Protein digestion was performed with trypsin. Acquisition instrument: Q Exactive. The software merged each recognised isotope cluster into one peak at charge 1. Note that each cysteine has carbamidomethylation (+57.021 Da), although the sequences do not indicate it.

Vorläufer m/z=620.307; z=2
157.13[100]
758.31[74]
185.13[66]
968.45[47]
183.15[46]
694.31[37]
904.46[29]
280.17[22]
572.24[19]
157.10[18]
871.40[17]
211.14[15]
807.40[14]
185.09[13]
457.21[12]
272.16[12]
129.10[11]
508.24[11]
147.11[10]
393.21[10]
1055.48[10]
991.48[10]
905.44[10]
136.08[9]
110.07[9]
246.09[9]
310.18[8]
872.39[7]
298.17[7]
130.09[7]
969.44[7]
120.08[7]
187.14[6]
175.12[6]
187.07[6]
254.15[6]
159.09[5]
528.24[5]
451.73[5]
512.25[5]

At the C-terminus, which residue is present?
K (lysine).

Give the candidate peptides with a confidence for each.
ALSPLWDM[Oxidation]YK (prob. 99%)

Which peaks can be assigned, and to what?
m/z 147.11: y1
m/z 310.18: y2
m/z 457.21: y3
m/z 572.24: y4
m/z 758.31: y5
m/z 871.40: y6
m/z 968.45: y7
m/z 1055.48: y8
m/z 528.24: y8(2+)
m/z 185.13: b2
m/z 272.16: b3
m/z 129.10: y1-H2O
m/z 130.09: y1-NH3
m/z 393.21: y3-CH4SO
m/z 508.24: y4-CH4SO
m/z 694.31: y5-CH4SO
m/z 807.40: y6-CH4SO
m/z 904.46: y7-CH4SO
m/z 254.15: b3-H2O
m/z 157.13: a2
m/z 157.10: internal-SP-CO
m/z 183.15: internal-PL-CO
m/z 185.09: internal-SP
m/z 211.14: internal-PL
m/z 280.17: internal-LSP-H2O
m/z 298.17: internal-LSP
m/z 512.25: internal-PLWD
m/z 136.08: Imm-Y
m/z 159.09: Imm-W

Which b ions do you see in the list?
b2 and b3.

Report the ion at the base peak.
m/z 157.13 represents a2, namely the first 2 residues (AL), charge 1+, minus CO.

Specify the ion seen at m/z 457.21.
That's y3 at m/z 457.21, in other words the last 3 residues (MYK), charge 1+.